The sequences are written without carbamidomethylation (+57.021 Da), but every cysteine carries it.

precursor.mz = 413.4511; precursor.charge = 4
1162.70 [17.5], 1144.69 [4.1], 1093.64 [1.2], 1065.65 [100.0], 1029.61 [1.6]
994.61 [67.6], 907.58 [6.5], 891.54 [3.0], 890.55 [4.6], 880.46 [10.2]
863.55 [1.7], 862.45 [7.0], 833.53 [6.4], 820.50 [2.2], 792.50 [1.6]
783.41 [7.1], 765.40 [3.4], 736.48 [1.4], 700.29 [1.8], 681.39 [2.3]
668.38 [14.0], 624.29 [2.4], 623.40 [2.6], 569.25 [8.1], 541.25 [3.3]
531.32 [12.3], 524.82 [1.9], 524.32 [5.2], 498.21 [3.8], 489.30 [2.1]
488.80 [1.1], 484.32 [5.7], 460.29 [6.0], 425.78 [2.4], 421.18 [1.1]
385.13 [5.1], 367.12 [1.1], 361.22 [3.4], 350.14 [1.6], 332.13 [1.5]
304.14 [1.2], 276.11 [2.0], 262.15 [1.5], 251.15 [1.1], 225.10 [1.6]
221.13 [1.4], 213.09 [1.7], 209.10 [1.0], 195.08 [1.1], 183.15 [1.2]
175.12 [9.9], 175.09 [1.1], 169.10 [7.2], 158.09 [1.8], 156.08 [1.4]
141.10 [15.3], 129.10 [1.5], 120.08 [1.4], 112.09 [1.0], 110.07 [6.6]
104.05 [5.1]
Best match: SCHLAMAPN[Deamidated]HAVVSR
Match confidence: near certain, 99%
Elemental formula: C68H111N23O21S2; Theoretical neutral mass: 1649.7766 Da; Share of listed intensity explained: 29%; Protein: Lactotransferrin (LTF, P02788); Residues: 607-621; Organism: Homo sapiens; Precursor neutral mass: 1649.775 Da
Fragment annotation: 104.05 = M immonium; 110.07 = H immonium; 112.09 = R-NH3 immonium; 158.09 = y(1)-NH3; 175.12 = y(1); 262.15 = y(2); 350.14 = internal PN[Deamidated]H; 361.22 = y(3); 367.12 = b(3)-H2O; 385.13 = b(3); 421.18 = internal APN[Deamidated]H; 460.29 = y(4); 498.21 = b(4); 531.32 = y(5); 541.25 = a(5); 569.25 = b(5); 668.38 = y(6); 700.29 = b(6); 765.40 = y(7)-H2O; 783.41 = y(7); 862.45 = y(8)-H2O; 880.46 = y(8)

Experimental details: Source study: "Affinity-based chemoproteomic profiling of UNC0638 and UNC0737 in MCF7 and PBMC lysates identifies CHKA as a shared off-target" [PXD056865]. Sample species: Homo sapiens. Recorded for this sample: strain: peripheral blood mononuclear cells; material: whole cell lysate; extract: affinity pull-down on immobilised UNC0965 (biotinylated UNC0638). Digestion of the proteins employed trypsin. Mass spectrometer: Q Exactive. The peak lists were processed by MaxQuant, which moves fragments of known charge to their 1+ m/z.